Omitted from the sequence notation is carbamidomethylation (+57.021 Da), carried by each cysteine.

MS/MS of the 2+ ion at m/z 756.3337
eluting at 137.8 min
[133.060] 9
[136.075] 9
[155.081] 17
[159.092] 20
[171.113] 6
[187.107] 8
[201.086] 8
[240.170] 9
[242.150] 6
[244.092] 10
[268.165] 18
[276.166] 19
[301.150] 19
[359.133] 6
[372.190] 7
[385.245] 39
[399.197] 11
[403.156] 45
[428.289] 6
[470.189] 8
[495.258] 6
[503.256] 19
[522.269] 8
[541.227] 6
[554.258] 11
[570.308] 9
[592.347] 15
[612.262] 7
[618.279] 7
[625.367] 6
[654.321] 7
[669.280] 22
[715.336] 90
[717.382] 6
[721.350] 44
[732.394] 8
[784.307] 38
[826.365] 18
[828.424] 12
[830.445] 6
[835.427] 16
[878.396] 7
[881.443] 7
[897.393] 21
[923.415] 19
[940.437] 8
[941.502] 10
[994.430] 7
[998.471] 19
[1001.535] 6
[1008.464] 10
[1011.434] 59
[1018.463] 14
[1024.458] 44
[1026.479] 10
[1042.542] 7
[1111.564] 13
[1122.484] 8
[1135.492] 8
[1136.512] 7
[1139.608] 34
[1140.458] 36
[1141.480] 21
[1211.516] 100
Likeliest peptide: SNVAENLDDYDTR (near certain, 98%)
Modifications: none | Calculated monoisotopic mass: 1510.6536 Da | Intensity explained: 29% | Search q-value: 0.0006 | Protein match: DUF1023 domain-containing protein (APY09_01985, A0A0V8RYN8) | Position in protein: 328-340 | Organism: Schaalia odontolytica | Observed mass: 1510.653 Da
Peaks accounted for:
imm(Y)	136.08
y2	276.17
b3	301.15
b4	372.19
y4	554.26
y5	669.28
y6	784.31
b8-NH3	826.37
y7	897.39
y8	1011.43
y10	1211.52

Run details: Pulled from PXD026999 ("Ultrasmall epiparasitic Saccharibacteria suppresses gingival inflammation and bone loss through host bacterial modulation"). The biological source of the sample is Schaalia odontolytica. The study asks how association with the ultrasmall epibiont Saccharibacteria (TM7) changes its host bacterium Schaalia odontolytica XH001 and its ability to induce periodontal inflammation. Cell wall proteomes of XH001 cultures with and without the TM7 epibiont (5 biological replicates each) were compared by nanoLC-MS/MS. The digestion used trypsin. MS instrument: Orbitrap Fusion.